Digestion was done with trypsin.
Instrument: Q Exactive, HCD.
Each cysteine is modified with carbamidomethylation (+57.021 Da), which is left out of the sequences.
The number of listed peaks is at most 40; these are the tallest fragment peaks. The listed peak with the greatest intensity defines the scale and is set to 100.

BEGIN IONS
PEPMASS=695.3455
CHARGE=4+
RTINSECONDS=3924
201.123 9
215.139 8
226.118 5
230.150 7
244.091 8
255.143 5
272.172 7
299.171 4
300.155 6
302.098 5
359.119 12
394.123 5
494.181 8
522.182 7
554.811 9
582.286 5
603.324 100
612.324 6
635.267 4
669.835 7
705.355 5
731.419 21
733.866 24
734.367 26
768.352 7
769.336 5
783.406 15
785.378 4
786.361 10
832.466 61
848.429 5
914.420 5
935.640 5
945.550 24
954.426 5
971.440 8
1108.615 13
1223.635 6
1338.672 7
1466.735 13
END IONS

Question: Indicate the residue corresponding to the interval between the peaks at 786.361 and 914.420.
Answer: Spacing 128.059 -> glutamine (Q), residue mass 128.059.

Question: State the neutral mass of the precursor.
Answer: Taking the proton mass 1.00728 off the m/z and then multiplying by 4 gives 2777.353 Da.

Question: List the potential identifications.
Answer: GEEDNKIQGLEVGADDYITKPFSPR, 99%

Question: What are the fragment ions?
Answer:
y2	272.172
y5	603.324
y6	731.419
y7	832.466
y8	945.550
y9	1108.615
y9^2	554.811
y10	1223.635
y10^2	612.324
y11	1338.672
y11^2	669.835
y12^2	705.355
y13	1466.735
y13^2	733.866
y14^2	783.406
b7	786.361
b8	914.420
b9	971.440
y2-NH3	255.143
b7-H2O	768.352
b7-NH3	769.336
int. IT	215.139
int. TK	230.150
int. GAD	244.091
int. IQG	299.171
int. GLE	300.155
int. ADD	302.098
int. EDN	359.119
int. DDY	394.123
y13^2 M+1	734.367

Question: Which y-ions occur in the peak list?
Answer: y2, y5, y6, y7, y8, y9, y10, y11, y12, y13 and y14.

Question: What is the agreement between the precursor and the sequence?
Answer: The calculated m/z comes out at 695.3450, for an error of +0.8 ppm.

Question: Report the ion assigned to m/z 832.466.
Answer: The ion y7 accounts for m/z 832.466: the last 7 residues (TKPFSPR), charge 1+.